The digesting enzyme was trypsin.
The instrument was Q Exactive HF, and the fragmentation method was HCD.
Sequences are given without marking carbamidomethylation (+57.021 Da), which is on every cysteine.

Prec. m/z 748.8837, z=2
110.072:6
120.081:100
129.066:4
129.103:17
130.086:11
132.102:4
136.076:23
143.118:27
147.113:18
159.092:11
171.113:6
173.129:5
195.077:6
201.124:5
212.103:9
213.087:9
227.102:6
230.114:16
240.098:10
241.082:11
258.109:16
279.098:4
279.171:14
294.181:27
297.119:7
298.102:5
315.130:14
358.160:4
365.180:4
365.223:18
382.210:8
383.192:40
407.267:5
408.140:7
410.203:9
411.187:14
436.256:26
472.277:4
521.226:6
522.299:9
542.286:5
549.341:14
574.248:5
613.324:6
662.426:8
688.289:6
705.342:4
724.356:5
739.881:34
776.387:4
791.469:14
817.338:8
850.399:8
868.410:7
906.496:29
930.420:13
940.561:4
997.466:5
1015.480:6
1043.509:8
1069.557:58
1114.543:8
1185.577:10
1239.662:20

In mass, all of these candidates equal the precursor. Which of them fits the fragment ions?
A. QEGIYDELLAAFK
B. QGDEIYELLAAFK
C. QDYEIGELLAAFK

Option: A; peptide: QEGIYDELLAAFK.

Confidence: confident
Peak assignments: 147.113 -> y(1), 294.181 -> y(2), 365.223 -> y(3), 436.256 -> y(4), 549.341 -> y(5), 662.426 -> y(6), 791.469 -> y(7), 906.496 -> y(8), 1069.557 -> y(9), 1239.662 -> y(11), 258.109 -> b(2), 315.130 -> b(3), 129.103 -> y(1)-H2O, 130.086 -> y(1)-NH3, 240.098 -> b(2)-H2O, 241.082 -> b(2)-NH3, 297.119 -> b(3)-H2O, 298.102 -> b(3)-NH3, 410.203 -> b(4)-H2O, 411.187 -> b(4)-NH3, 574.248 -> b(5)-NH3, 688.289 -> b(6)-H2O, 817.338 -> b(7)-H2O, 930.420 -> b(8)-H2O, 1043.509 -> b(9)-H2O, 1114.543 -> b(10)-H2O, 1185.577 -> b(11)-H2O, 230.114 -> a(2), 739.881 -> p-H2O(2+), 143.118 -> GI-CO internal, 171.113 -> GI internal, 279.098 -> YD internal, 358.160 -> DEL internal, 408.140 -> YDE internal, 521.226 -> IYDE internal, 120.081 -> imm F, 136.076 -> imm Y